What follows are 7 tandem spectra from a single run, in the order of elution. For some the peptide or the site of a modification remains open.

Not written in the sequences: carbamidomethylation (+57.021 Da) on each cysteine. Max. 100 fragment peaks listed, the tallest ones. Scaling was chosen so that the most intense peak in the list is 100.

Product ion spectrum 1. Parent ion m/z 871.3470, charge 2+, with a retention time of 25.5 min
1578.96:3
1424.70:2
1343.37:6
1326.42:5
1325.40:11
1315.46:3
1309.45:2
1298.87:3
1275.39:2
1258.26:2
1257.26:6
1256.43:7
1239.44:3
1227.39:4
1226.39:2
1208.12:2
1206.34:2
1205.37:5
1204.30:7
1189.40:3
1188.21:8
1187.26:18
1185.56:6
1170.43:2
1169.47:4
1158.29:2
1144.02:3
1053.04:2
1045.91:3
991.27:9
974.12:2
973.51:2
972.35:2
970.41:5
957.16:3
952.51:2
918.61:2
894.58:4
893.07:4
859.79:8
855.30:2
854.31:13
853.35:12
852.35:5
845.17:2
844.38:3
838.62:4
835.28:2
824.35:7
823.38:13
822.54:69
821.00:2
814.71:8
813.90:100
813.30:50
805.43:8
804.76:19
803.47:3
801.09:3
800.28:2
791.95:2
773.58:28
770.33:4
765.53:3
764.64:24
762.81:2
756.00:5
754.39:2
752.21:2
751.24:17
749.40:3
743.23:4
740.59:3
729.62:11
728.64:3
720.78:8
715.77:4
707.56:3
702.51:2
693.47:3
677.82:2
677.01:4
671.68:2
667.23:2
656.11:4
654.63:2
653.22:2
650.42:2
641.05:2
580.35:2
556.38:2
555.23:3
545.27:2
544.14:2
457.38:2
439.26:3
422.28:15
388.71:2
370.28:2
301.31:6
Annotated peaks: {"301.31": "y3 +PGK", "751.24": "y7", "813.90": "y15++", "991.27": "b9", "1187.26": "b11 +PV", "370.28": "y4-H3PO4", "653.22": "y7-H3PO4", "729.62": "y14-H3PO4++", "764.64": "y15-H3PO4++", "804.76": "y15-H2O++", "1256.43": "b12-H2O", "1343.37": "b13-H3PO4", "720.78": "b14-H3PO4++", "822.54": "precursor-H3PO4++", "752.21": "y7 isotope", "1188.21": "b11 isotope", "1257.26": "b12-H2O isotope"}
Peptide candidates: {"DAVTEGNHS(ph)PVSS(ph)PGK": "likely, 70%", "DAVTEGNHS(ph)PVS(ph)SPGK": "long shot, 20%"}
These differ only in where the modification sits.
Source protein: A-kinase anchor protein SPHKAP (Sphkap, Q6NSW3)
Neutral mass: 1740.679 Da

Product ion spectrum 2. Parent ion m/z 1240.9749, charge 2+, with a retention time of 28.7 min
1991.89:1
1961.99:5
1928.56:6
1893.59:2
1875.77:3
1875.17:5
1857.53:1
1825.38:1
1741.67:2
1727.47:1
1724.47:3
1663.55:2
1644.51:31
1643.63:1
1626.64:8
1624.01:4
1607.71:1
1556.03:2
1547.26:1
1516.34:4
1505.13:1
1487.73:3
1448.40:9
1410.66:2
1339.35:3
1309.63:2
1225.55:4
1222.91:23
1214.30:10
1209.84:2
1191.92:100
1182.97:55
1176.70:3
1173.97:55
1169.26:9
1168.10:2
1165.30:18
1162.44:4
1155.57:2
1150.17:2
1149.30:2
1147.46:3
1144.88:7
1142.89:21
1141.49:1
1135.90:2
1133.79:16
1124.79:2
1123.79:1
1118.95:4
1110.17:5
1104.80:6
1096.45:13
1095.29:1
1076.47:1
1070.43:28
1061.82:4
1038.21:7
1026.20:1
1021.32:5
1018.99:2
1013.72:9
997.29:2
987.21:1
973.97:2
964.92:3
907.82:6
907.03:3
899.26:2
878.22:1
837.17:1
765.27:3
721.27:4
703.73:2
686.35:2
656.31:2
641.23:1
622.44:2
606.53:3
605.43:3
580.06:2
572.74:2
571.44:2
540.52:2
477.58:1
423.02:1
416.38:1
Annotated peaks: {"477.58": "y4", "907.82": "y8", "1123.79": "y10 +ES", "1142.89": "b10", "1487.73": "b13 +SEE", "703.73": "y6-H2O", "1124.79": "b10-H2O", "1191.92": "precursor-H3PO4++"}
Peptide candidates: {"SSS(ph)LSNT(ph)PHASEESSVDEDQSK": "long shot, 30%", "S(ph)SSLSNT(ph)PHASEESSVDEDQSK": "long shot, 25%", "SSS(ph)LS(ph)NTPHASEESSVDEDQSK": "long shot, 15%", "SS(ph)SLSNT(ph)PHASEESSVDEDQSK": "long shot, 10%"}
These differ only in where the modification sits.
Neutral mass: 2479.935 Da

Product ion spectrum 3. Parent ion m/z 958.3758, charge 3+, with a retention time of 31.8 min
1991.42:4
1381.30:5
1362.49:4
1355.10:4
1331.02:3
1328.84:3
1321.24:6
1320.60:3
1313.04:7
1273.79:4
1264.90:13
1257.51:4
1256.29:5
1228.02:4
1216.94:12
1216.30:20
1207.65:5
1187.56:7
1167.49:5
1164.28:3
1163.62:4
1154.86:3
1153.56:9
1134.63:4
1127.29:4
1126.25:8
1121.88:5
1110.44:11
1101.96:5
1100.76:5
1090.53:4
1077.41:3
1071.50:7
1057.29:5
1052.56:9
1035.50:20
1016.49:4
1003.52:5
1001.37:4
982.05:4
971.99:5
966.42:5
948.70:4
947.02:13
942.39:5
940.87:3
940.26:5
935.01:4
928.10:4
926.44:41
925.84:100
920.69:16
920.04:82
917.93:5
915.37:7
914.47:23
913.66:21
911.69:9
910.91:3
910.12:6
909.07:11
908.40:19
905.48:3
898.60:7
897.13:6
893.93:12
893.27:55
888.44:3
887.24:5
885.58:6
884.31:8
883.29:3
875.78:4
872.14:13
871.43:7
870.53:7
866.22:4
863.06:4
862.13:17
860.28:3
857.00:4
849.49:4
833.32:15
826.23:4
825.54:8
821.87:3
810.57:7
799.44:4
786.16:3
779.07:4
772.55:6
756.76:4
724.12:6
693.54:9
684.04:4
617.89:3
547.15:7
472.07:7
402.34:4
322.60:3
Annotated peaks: {"547.15": "y5", "833.32": "y8 +SQA", "1035.50": "y10 +SD", "1134.63": "y11 +V", "825.54": "y15++", "966.42": "y17++ +S(ph)D", "1052.56": "y19++ +GD", "402.34": "b5", "942.39": "b10", "920.04": "b17++", "1003.52": "y19-H3PO4++", "1187.56": "y22-H3PO4++", "1216.30": "y23-H3PO4++", "1126.25": "b12-H3PO4", "756.76": "b15-H3PO4++", "862.13": "b16-NH3++", "914.47": "b18-H3PO4++", "971.99": "b19-H3PO4++", "1207.65": "b24-H3PO4++", "1264.90": "y23++ or b25-H3PO4++", "925.84": "precursor-H3PO4+++", "1127.29": "b12-H3PO4 isotope"}
Peptide candidates: {"SGSLGS(ph)SNGDS(ph)DTEREVSDSQAGQNTK": "toss-up, 60%", "SGSLGSS(ph)NGDS(ph)DTEREVSDSQAGQNTK": "long shot, 25%", "SGSLGS(ph)S(ph)NGDSDTEREVSDSQAGQNTK": "long shot, 5%"}
These differ only in where the modification sits.
Source protein: HIRA-interacting protein 3 (Hirip3, Q8BLH7)
Neutral mass: 2872.106 Da

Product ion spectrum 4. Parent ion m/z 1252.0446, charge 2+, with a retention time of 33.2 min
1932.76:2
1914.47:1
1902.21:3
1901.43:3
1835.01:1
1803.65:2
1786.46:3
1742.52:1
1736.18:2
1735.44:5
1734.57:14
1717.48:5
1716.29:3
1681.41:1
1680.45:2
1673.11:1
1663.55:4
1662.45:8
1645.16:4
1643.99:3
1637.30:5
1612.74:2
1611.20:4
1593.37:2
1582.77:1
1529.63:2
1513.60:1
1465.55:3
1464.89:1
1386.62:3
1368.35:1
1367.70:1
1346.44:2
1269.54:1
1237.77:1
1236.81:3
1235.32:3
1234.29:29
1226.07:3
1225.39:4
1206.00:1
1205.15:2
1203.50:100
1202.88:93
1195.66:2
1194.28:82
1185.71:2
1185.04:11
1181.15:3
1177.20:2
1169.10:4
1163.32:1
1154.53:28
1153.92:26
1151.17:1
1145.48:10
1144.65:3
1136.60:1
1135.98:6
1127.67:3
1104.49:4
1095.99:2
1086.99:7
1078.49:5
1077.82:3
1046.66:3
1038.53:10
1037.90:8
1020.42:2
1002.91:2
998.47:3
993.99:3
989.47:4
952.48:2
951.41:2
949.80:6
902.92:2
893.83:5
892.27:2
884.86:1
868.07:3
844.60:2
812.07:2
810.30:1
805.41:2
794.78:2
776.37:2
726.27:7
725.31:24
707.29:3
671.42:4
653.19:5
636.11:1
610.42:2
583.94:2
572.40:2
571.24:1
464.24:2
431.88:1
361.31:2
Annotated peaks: {"725.31": "y7", "892.27": "y8 +S(ph)", "1020.42": "y9 +K", "1734.57": "y16", "1901.43": "y17 +S(ph)", "1086.99": "y20++ +ATV", "1611.20": "b15", "707.29": "y7-H2O", "1346.44": "y12-H2O", "1717.48": "y16-NH3", "1803.65": "y17-H3PO4", "1037.90": "y20-H3PO4++", "1169.10": "b12-H3PO4", "1680.45": "b16-H3PO4", "1203.50": "precursor-H3PO4++", "726.27": "y7 isotope", "1681.41": "b16-H3PO4 isotope", "1735.44": "y16 isotope"}
Peptide candidates: {"SQDATVS(ph)PGSEQSEKS(ph)PGPIVSR": "very likely, 90%"}
Molecular formula: C96H161N29O45P2
Bond coverage: 6 of 22
Source protein: Zinc finger C3HC-type protein 1 (Zc3hc1, Q80YV2)
Neutral mass: 2502.075 Da

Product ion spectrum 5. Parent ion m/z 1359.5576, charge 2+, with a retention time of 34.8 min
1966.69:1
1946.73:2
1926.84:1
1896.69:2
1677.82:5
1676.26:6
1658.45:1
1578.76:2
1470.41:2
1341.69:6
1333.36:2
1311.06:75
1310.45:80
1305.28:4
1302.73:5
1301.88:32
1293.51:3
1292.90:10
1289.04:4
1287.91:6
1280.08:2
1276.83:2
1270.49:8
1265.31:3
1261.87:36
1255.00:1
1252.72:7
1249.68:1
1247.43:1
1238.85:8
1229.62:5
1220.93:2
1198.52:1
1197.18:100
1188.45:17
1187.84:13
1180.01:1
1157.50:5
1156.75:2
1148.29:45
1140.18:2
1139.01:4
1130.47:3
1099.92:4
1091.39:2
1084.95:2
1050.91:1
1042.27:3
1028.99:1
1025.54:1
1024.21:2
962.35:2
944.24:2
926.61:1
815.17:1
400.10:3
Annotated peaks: {"400.10": "y3 +PQR", "1042.27": "y8", "1157.50": "y9 +D", "1197.18": "y21++", "1287.91": "y22++ +T(ph)", "944.24": "y8-H3PO4", "1024.21": "y8-H2O", "1130.47": "y10-H3PO4", "1187.84": "y21-H2O++", "1238.85": "y22-H3PO4++", "1578.76": "b16-H3PO4", "1148.29": "y21-H3PO4++ or y20++", "1310.45": "precursor-H3PO4++"}
Peptide candidates: {"SGT(ph)PPRPGSVTNMQADECTAT(ph)PQR": "long shot, 35%", "SGTPPRPGS(ph)VTNMQADECTAT(ph)PQR": "long shot, 15%", "S(ph)GTPPRPGSVTNMQADECTAT(ph)PQR": "long shot, 15%", "SGT(ph)PPRPGSVTNMQADECT(ph)ATPQR": "long shot, 10%"}
These differ only in where the modification sits.
Neutral mass: 2717.101 Da

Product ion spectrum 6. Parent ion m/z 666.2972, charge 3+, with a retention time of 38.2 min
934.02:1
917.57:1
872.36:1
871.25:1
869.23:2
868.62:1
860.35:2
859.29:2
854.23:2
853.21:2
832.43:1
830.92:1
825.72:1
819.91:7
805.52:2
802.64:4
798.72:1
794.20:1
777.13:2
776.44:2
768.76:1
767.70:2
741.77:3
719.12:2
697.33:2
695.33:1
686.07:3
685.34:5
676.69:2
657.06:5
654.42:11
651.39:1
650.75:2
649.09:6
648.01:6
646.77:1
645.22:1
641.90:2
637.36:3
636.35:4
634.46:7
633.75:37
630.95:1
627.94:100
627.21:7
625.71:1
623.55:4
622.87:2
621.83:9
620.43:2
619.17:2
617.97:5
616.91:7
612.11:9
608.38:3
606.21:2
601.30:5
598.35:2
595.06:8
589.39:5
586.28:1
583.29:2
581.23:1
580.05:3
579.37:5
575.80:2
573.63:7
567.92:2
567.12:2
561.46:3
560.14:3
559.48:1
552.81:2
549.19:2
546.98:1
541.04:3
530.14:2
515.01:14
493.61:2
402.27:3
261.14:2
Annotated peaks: {"560.14": "y5", "598.35": "y10++", "641.90": "y11++ +S", "685.34": "y12++ +S", "741.77": "y13++ +I", "612.11": "y16+++ +PSS(ph)", "515.01": "b4", "627.94": "b5 +I", "719.12": "b12++", "636.35": "y12-H3PO4++", "819.91": "y15-H3PO4++", "777.13": "b14-H3PO4++", "633.75": "precursor-H3PO4+++"}
Peptide candidates: {"YPSS(ph)ISSS(ph)PQKDLTQAK": "toss-up, 55%", "YPS(ph)SISSS(ph)PQKDLTQAK": "long shot, 15%", "YPSS(ph)ISSSPQKDLT(ph)QAK": "long shot, 10%"}
These differ only in where the modification sits.
Neutral mass: 1995.870 Da

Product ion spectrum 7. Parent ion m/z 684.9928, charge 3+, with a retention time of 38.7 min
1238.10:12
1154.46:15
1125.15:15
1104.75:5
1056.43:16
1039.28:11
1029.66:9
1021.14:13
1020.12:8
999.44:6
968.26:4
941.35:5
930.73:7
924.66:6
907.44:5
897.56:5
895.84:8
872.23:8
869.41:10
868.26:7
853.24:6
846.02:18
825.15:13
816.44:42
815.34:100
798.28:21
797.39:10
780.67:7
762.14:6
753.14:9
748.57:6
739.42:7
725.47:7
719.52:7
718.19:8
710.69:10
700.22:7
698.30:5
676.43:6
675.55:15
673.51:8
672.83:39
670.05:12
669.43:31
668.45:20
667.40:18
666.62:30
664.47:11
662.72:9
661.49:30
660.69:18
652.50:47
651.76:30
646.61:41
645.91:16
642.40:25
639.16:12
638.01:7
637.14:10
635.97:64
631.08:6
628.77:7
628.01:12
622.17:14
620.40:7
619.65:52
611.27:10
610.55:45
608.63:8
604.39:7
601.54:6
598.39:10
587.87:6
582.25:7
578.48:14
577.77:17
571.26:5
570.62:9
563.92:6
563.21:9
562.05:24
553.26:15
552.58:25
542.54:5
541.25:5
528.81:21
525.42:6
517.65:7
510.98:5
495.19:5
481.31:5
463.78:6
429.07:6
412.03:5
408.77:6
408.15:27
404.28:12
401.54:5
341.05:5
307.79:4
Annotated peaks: {"404.28": "y3 +TQR", "604.39": "y5 +SI", "718.19": "y6 +N", "815.34": "y7 +P", "1029.66": "y9 +TL", "846.02": "y15++", "698.30": "b7", "668.45": "b13++", "725.47": "b14++ +N", "669.43": "y12-H2O++", "463.78": "b10-H3PO4++", "619.65": "b12++ or b13-H3PO4++", "797.39": "y7-H2O or y15-H3PO4++", "798.28": "b9-H3PO4 or y7-NH3", "652.50": "precursor-H3PO4+++", "816.44": "y7 isotope"}
Peptide candidates: {"STSSS(ph)PAPTQTLPNSITQR": "long shot, 25%", "S(ph)TSSSPAPTQTLPNSITQR": "long shot, 20%", "STSSSPAPT(ph)QTLPNSITQR": "long shot, 15%", "STSS(ph)SPAPTQTLPNSITQR": "long shot, 15%"}
These differ only in where the modification sits.
Neutral mass: 2051.957 Da

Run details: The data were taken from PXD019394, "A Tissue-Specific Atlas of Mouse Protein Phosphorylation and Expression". Source organism: Mus musculus. Sample conditions: run type: fraction series; material: testis; extract: phosphopeptides, SCX-IMAC enrichment; fraction: 4. Digestion was done with trypsin. Data were collected with CID fragmentation on LTQ Orbitrap. Fragment masses are of low resolution, good to about 0.5 m/z.